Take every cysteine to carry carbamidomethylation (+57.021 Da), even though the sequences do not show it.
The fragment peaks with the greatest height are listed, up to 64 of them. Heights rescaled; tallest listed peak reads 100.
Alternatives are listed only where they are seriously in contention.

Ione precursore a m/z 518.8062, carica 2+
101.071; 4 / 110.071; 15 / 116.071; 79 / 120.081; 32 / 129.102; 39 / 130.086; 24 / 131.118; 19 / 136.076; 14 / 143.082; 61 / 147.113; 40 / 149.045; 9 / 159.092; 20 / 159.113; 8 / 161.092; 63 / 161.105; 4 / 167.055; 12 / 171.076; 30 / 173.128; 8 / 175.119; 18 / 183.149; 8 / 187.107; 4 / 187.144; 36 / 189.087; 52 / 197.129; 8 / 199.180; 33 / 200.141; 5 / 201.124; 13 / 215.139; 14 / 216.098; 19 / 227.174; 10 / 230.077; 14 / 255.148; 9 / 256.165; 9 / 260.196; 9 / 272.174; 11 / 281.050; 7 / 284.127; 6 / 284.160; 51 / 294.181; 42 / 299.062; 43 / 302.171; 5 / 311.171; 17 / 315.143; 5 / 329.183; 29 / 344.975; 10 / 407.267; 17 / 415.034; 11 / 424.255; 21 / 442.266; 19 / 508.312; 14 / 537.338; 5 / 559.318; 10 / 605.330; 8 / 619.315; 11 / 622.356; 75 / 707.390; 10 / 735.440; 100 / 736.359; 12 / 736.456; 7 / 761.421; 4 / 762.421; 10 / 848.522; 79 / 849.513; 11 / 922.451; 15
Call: STLINTLFK 99%
Precursor mass error: +1.3 ppm
Cleavages seen: 7 of 8
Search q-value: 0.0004
Protein's organism: Homo sapiens
Measured neutral mass: 1035.598 Da
Residues whose order the peaks leave open: S1-T2
Explained peaks: 120.081: immonium F | 129.102: y1-H2O | 130.086: y1-NH3 | 147.113: y1 | 161.092: a2 | 171.076: b2-H2O | 187.144: int(TL-CO) | 189.087: b2 | 197.129: int(TL-H2O) | 199.180: int(LI-CO) | 215.139: int(TL) | 216.098: int(NT) | 227.174: int(LI) | 284.160: b3-H2O | 294.181: y2 | 302.171: b3 | 311.171: int(INT-H2O) | 329.183: int(INT) | 407.267: y3 | 442.266: int(TLIN) | 508.312: y4 | 605.330: y5-NH3 | 622.356: y5 | 735.440: y6 | 848.522: y7

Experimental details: The material is from Homo sapiens. Sample details: material: tumor tissue; clinical group: papillary craniopharyngioma. Enzymatic digestion was performed using trypsin. Mass spectrometer Q Exactive Plus, fragmentation HCD.